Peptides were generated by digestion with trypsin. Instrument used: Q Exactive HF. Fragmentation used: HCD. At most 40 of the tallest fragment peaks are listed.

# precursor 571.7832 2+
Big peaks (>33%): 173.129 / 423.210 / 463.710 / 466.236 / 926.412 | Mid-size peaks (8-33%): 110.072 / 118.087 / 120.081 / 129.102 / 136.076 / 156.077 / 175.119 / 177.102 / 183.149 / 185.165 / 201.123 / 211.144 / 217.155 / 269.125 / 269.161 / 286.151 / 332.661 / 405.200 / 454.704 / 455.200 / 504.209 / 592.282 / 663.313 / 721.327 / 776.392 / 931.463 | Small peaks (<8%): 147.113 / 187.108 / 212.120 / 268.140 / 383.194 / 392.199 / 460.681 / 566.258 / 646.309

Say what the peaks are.
118.09 -> y1; 217.16 -> y2; 286.15 -> b2; 423.21 -> b3; 332.66 -> b6 2+; 926.41 -> b8; 463.71 -> b8 2+; 268.14 -> b2-H2O; 269.13 -> b2-NH3; 405.20 -> b3-H2O; 646.31 -> b6-H2O; 454.70 -> b8-H2O 2+; 455.20 -> b8-NH3 2+; 504.21 -> internal PGSFD; 110.07 -> H immonium; 120.08 -> F immonium

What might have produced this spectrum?
* ERHPGSFDVV: 99%

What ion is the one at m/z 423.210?
m/z 423.210 is due to b3, that is, the first 3 residues (ERH), charge 1+.

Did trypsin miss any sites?
The count is 1, after R2.

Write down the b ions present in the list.
b2, b3, b6 and b8.